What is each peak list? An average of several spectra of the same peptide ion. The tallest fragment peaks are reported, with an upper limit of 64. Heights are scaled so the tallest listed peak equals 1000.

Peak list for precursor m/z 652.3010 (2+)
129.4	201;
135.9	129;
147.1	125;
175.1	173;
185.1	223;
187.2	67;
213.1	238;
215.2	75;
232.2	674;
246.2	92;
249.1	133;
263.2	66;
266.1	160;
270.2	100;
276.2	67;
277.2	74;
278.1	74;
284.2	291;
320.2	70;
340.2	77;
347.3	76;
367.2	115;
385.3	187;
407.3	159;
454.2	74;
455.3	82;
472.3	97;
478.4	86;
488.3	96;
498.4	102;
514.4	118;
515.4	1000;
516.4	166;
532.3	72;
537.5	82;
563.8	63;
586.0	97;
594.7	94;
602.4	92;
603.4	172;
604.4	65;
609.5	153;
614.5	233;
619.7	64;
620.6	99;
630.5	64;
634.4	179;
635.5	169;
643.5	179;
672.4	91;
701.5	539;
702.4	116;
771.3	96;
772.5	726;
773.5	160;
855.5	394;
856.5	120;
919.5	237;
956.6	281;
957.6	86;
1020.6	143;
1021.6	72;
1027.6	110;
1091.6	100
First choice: DPATM(ox)ASVPADGR (prob. 0.99)
Calculated mass: 1302.5874 Da
Intensity explained: 61%
Fragment ions:
y1	175.1
y2	232.2
y3	347.3
y5	515.4
y6	614.5
y7	701.5
y8	772.5
y9	919.5
y10	1020.6
y11	1091.6
b2	213.1
b3	284.2
b4	385.3
b5	532.3
b6	603.4
y2-NH3	215.2
y5-NH3	498.4
b3-H2O	266.1
b4-H2O	367.2
b7-H2O	672.4
b8-H2O	771.3
a2	185.1
precursor-H2O 2+	643.5
y5 isotope	516.4
b6 isotope	604.4
y7 isotope	702.4
y8 isotope	773.5
y10 isotope	1021.6

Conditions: Derived from Zea mays. The method of fragmentation was HCD. Fragments were measured at unit resolution, so match them within 0.5 m/z.